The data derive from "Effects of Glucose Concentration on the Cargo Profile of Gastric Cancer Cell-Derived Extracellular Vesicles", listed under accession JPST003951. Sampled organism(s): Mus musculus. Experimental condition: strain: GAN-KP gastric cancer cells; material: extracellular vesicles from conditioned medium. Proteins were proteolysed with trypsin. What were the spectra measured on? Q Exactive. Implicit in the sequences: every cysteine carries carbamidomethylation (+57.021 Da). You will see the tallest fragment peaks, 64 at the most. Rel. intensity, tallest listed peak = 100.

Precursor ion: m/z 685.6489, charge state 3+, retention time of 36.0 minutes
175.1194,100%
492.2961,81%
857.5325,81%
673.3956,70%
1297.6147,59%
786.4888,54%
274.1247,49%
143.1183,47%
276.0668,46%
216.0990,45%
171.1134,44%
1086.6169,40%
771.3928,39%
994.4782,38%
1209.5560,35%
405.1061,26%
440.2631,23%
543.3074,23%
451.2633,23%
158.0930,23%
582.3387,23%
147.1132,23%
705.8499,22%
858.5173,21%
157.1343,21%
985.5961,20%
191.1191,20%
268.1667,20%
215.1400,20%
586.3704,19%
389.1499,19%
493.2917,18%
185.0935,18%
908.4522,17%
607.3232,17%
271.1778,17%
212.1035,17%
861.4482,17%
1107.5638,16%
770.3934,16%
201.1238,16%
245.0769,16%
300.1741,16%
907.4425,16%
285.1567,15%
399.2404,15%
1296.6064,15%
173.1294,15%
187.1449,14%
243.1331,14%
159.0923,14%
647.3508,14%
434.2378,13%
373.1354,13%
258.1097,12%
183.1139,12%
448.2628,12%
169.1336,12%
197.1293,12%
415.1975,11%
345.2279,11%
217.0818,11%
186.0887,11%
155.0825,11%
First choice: LCDEQLSSQSHYDFGLR (99%)
Theoretical neutral mass: 2053.9164 Da | Matched intensity: 28% | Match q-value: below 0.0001 | Protein: Cytoplasmic dynein 1 heavy chain 1 (Dync1h1, Q9JHU4) | Species: Mus musculus
Fragment assignments:
175.1194,y1
345.2279,y3
492.2961,y4
607.3232,y5
770.3934,y6
907.4425,y7
994.4782,y8
1209.5560,y10
1296.6064,y11
274.1247,b2
389.1499,b3
158.0930,y1-NH3
271.1778,y2-NH3
373.1354,internal DEQ
908.4522,y7 isotope